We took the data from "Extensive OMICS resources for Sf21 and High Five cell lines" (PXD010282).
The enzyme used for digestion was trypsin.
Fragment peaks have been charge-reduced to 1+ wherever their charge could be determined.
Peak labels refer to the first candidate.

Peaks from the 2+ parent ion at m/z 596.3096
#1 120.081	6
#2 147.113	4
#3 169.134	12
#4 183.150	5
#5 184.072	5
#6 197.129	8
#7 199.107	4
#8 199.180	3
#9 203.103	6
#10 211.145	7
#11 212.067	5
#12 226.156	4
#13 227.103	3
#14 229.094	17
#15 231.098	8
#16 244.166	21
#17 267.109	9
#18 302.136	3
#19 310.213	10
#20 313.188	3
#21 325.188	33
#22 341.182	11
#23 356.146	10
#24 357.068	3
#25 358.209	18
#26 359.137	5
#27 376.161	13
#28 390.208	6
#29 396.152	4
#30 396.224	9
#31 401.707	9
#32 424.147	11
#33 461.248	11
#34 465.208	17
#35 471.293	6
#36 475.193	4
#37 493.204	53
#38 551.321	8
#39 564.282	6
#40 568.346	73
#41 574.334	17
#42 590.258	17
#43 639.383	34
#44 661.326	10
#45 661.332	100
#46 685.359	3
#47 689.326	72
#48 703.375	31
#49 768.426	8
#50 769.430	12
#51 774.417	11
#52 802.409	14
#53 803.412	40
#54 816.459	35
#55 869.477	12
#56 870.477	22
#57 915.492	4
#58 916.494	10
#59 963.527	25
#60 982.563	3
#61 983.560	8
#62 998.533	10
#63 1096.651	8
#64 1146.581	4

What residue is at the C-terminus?
R = arginine.

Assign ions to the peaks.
[(390.208, "y3"), (461.248, "y4"), (574.334, "y5"), (703.375, "y6"), (816.459, "y7"), (963.527, "y8"), (229.094, "b2"), (376.161, "b3"), (802.409, "b7"), (685.359, "y6-18"), (212.067, "b2-17"), (359.137, "b3-17"), (774.417, "a7"), (120.081, "imm. F")]

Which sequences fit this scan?
NNFLELASQR, probability 99%

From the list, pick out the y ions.
y3, y4, y5, y6, y7 and y8.

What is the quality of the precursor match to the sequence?
Calculation gives m/z 596.3095, hence an error of +0.2 ppm.

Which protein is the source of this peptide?
Serine/threonine-protein phosphatase 6 regulatory subunit 3-A-like (LOC113500187, A0A7E5W7U5, Trichoplusia ni), residues 681 to 690.